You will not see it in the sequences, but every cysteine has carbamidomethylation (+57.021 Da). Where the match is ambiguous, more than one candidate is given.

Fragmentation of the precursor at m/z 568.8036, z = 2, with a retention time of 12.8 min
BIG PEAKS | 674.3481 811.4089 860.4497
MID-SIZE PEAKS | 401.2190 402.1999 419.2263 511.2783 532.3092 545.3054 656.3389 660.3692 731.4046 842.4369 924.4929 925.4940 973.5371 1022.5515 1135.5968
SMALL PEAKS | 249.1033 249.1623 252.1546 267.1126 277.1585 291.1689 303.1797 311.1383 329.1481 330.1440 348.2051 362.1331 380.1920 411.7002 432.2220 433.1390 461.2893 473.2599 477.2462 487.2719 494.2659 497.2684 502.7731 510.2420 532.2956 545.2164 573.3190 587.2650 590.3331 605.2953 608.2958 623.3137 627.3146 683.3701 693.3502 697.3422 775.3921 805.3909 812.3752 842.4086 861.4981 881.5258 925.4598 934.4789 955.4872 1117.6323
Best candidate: YLEAQIQGSK
Assignment confidence: confident, 99%
Share of listed intensity explained: 33%; Backbone bonds with an ion: 7 of 9; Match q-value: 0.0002; Measured neutral mass: 1135.593 Da; Order not fixed by the main ion series: G8-K10
Ions assigned:
a2 249.1623
b2 277.1585
y3 291.1689
internal EAQ-H2O 311.1383
internal EAQ 329.1481
y4-H2O 401.2190
y4-NH3 402.1999
y4 419.2263
y9(2+) 487.2719
y5 532.3092
b5 605.2953
y6 660.3692
y7 731.4046
y8-H2O 842.4369
y8 860.4497
y9 973.5371
Probably co-isolated: IPLHELEQR, 2+, precursor 567.82. Ions: y2 303.1797, y3 432.2220, b4 461.2893, y4 545.3054, b5 590.3331, y5 674.3481, y6 811.4089, y7 924.4929

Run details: enzyme=trypsin. Acquisition was done on timsTOF Pro.